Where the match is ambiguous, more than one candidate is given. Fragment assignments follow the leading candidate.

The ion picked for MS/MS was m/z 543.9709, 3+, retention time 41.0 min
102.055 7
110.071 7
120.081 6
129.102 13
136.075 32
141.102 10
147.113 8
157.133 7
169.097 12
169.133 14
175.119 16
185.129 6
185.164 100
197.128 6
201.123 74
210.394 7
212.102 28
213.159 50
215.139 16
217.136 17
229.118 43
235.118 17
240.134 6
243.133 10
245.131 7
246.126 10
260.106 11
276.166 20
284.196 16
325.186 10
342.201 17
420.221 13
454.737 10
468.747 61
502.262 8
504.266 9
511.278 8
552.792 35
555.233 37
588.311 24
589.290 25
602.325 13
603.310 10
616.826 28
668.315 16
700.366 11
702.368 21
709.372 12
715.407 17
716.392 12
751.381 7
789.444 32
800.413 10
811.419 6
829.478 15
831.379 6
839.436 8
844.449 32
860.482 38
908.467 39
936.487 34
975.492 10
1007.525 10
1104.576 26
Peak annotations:
| m/z | ion |
|---|---|
| 175.119 | y1 +R |
| 276.166 | y2 +T |
| 502.262 | y4 +PE |
| 589.290 | y5 +S |
| 839.436 | y7 +HI |
| 420.221 | y7++ |
| 936.487 | y8 +P |
| 468.747 | y8++ |
| 1007.525 | y9 +A |
| 504.266 | y9++ |
| 1104.576 | y10 +P |
| 552.792 | y10++ |
| 588.311 | y11++ +A |
| 709.372 | y13++ +EI |
| 213.159 | b2 +IV |
| 342.201 | b3 +E |
| 700.366 | y13-H2O++ |
| 185.164 | a2 |
| 141.102 | internal AP-CO |
| 157.133 | internal IA-CO |
| 169.097 | internal AP |
| 185.129 | internal IA |
| 201.123 | internal IS |
| 215.139 | internal EI-CO |
| 229.118 | internal VE |
| 235.118 | internal PH |
| 240.134 | internal APA |
| 243.133 | internal EI |
| 102.055 | imm E |
| 110.071 | imm H |
Proposed peptide: IVEIAPAPHISPETR
Chance of being right: 0.99
Close rivals: none
PTMs: none
Error: +1.4 ppm
Share of listed intensity explained: 56%
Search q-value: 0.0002
Source protein: Pyruvate carboxylase (LOC116302224, A0A6P8IKJ8)
Position in protein: 287-301
Measured neutral mass: 1628.891 Da

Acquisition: Organism of origin: Actinia fragacea. Proteome survey of the sea anemone Actinia fragacea, comparing the venomous nematocyst extract with four tissues (acrorhagi, tentacles, mesenteric filaments, column) and mucus secretion. Nematocysts were isolated from pooled tentacles of specimen batches, and tissues and mucus were dissected from three specimens, to catalogue toxins, antimicrobial peptides and other bioactive proteins. Recorded for this sample: material: nematocysts; extract: SDT buffer protein extract, trypsin digest. enzyme=trypsin. The experiment used Q Exactive HF as its mass spectrometer.